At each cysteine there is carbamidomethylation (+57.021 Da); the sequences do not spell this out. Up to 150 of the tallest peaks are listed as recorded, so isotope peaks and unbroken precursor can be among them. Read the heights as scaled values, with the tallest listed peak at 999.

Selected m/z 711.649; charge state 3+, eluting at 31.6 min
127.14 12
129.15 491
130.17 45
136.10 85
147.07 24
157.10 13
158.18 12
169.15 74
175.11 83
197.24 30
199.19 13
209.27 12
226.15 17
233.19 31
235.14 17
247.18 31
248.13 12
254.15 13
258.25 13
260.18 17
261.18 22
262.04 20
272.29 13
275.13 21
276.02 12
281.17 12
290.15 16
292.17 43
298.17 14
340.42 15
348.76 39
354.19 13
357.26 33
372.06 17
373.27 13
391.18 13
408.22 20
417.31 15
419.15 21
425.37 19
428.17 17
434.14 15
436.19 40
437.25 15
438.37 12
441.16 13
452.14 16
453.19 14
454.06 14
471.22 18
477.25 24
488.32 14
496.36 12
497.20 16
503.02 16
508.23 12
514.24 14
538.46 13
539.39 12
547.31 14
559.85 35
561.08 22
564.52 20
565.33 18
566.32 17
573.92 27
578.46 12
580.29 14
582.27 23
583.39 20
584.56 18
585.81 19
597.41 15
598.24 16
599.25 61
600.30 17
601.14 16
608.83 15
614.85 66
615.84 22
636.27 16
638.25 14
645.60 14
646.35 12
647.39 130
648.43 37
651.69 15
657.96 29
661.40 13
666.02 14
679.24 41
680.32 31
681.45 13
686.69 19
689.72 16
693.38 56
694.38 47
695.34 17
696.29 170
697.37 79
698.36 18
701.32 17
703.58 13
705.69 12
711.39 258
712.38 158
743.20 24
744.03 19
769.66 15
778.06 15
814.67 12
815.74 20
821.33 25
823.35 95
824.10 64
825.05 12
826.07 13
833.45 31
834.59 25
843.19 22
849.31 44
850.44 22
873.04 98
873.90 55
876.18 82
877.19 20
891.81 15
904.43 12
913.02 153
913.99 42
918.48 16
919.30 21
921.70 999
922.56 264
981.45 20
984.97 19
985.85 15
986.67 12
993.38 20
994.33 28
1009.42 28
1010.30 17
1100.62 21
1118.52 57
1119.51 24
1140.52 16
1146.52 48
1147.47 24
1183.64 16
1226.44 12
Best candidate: YKPVCNQVECHPYFNR plus a sodium ion in place of a proton (+21.982 Da), site not determined (90%)
Observed mass: 2131.925 Da
Assigned peaks:
- 921.70: y14++
- 696.29: y5+
- 873.04: y13++
- 823.35: y12++
- 136.10: Y immonium
- 175.11: y1+
- 697.37: y5+ iso1
- 599.25: y4+
- 849.31: b13++
- 292.17: b2+
- 679.24: y5-NH3+
- 436.19: y3+
- 833.45: y6+
- 743.20: y11++
- 275.13: b2-NH3+
- 419.15: y3-NH3+
- 993.38: y7+
- 600.30: y4+ iso1
- 437.25: y3+ iso1

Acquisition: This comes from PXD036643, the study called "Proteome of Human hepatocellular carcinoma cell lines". Sample species: Homo sapiens. The sample: run type: fraction series; strain: HCCLM3; material: cultured cells; health: hepatocellular carcinoma; medium: DMEM with 10% fetal bovine serum; extract: whole-cell lysate tryptic peptides, high-pH reversed-phase fractionated; fraction: 4. Digestion of the proteins employed trypsin. MS2 spectra: HCD, acquired on Q Exactive HF. The fragment scans are low resolution (about ±0.5 m/z).